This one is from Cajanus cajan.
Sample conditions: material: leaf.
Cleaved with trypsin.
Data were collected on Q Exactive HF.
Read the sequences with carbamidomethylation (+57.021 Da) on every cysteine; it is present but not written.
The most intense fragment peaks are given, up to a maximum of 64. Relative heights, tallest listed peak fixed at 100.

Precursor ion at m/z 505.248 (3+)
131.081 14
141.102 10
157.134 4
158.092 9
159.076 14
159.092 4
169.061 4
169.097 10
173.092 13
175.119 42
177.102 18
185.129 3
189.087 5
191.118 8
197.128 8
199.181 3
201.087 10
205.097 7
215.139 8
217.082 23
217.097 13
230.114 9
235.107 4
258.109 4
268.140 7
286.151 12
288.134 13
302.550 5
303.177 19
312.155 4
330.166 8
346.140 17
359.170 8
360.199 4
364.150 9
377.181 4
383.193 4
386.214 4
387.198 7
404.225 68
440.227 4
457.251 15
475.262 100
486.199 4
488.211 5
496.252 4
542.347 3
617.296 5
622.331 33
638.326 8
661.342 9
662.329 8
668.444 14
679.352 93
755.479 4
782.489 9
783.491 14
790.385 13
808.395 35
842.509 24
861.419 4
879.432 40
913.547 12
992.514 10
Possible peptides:
- GTFSEIAEGFATQR (prob. 0.99)
Modifications: none | Molecular formula: C66H100N18O23 | Matched intensity: 79% | Protein match: Haloalkane dehalogenase 2 (KK1_034706, A0A151RMT1) | Species: Cajanus cajan | Neutral mass: 1512.722 Da | Order taken from the database: G1-T2, F3-E5
Explained peaks: y1 175.119 | y2 303.177 | y3 404.225 | y4 475.262 | y5 622.331 | y6 679.352 | y7 808.395 | y8 879.432 | y9 992.514 | b2 159.076 | y1-NH3 158.092 | y2-NH3 286.151 | y3-H2O 386.214 | y3-NH3 387.198 | y4-H2O 457.251 | y6-H2O 661.342 | y6-NH3 662.329 | y7-H2O 790.385 | y8-H2O 861.419 | b3-H2O 288.134 | b6-H2O 617.296 | a2 131.081 | int. IA-CO 157.134 | int. AT 173.092 | int. GF-CO 177.102 | int. IA 185.129 | int. SE-CO 189.087 | int. AE 201.087 | int. GF 205.097 | int. SE 217.082 | int. FS-H2O 217.097 | int. TQ 230.114 | int. FS 235.107 | int. AEG 258.109 | int. SEI-H2O 312.155 | int. SEI 330.166 | int. FSE-H2O 346.140 | int. FSE 364.150 | int. GFAT 377.181